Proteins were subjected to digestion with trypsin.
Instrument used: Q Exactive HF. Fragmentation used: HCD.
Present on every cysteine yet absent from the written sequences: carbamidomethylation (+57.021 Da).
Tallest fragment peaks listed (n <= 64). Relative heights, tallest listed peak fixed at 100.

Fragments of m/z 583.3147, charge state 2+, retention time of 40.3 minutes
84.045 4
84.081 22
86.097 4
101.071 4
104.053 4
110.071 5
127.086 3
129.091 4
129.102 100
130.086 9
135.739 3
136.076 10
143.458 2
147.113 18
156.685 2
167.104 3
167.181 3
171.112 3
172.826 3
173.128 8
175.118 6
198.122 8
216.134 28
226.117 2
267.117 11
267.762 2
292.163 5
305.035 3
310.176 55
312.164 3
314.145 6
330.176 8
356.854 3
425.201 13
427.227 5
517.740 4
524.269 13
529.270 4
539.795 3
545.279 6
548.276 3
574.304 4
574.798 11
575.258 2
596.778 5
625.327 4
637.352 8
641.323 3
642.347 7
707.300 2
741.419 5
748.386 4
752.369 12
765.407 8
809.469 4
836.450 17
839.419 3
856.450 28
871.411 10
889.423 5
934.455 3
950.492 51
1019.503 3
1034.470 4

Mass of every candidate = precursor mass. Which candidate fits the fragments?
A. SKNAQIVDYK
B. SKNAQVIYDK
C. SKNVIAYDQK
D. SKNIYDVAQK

A
b and y ions matched: 16 for A, 12 for B, 7 for C and 7 for D.

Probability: 99%
Matched peaks:
* 147.113 = y1
* 310.176 = y2
* 425.201 = y3
* 524.269 = y4
* 637.352 = y5
* 765.407 = y6
* 836.450 = y7
* 950.492 = y8
* 539.795 = y9++
* 216.134 = b2
* 330.176 = b3
* 529.270 = b5
* 642.347 = b6
* 741.419 = b7
* 856.450 = b8
* 1019.503 = b9
* 129.102 = y1-H2O
* 130.086 = y1-NH3
* 292.163 = y2-H2O
* 748.386 = y6-NH3
* 198.122 = b2-H2O
* 312.164 = b3-H2O
* 625.327 = b6-NH3
* 839.419 = b8-NH3
* 574.304 = parent-H2O++
* 574.798 = parent-NH3++
* 314.145 = internal NAQ
* 427.227 = internal NAQI
* 84.045 = imm. Q-NH3
* 84.081 = imm. K-NH3
* 86.097 = imm. L/I
* 101.071 = imm. Q
* 136.076 = imm. Y